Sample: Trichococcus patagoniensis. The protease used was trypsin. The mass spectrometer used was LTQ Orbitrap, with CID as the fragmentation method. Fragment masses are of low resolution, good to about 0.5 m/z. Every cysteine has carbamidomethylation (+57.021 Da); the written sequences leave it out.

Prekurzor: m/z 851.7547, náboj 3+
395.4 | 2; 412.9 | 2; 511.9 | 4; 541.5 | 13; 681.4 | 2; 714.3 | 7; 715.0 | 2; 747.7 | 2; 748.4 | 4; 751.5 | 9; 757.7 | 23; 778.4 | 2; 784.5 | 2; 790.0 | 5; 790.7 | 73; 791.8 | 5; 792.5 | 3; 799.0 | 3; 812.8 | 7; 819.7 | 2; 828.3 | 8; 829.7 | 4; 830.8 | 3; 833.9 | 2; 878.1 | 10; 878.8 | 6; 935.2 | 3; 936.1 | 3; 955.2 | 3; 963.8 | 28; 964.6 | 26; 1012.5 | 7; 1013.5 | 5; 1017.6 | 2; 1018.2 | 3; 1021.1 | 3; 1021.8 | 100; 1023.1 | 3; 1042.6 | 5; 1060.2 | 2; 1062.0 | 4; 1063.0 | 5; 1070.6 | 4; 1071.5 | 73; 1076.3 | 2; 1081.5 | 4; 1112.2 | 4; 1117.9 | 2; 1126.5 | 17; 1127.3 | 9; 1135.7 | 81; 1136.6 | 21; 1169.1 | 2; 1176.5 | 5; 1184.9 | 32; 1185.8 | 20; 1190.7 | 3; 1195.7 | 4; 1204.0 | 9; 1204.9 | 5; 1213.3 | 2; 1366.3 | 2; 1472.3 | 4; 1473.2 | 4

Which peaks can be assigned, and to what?
1081.5 is y9; 541.5 is y9 2+; 878.1 is y15 2+; 963.8 is y17 2+ +GD; 1021.8 is y18 2+ +D; 1071.5 is y19 2+ +V; 1135.7 is y20 2+ +E; 757.7 is y20 3+; 1184.9 is y21 2+ +V; 790.7 is y21 3+; 828.3 is y22 3+ +L; 1204.0 is b22 2+; 1126.5 is y20-H2O 2+; 751.5 is y20-H2O 3+

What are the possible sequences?
* ALVEVDGDMEKAVDYLRENGMAK (confidence 99%)

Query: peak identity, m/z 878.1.
The peak at m/z 878.1 is the ion y15 2+, which here means the last 15 residues (MEKAVDYLRENGMAK), charge 2+.

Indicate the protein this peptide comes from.
Elongation factor Ts (tsf, A0A2T5IK99), residues 26 to 48.

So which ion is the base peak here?
At m/z 1021.8 the ion is y18 2+, which denotes the last 18 residues (DGDMEKAVDYLRENGMAK), charge 2+.

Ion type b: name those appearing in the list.
b22.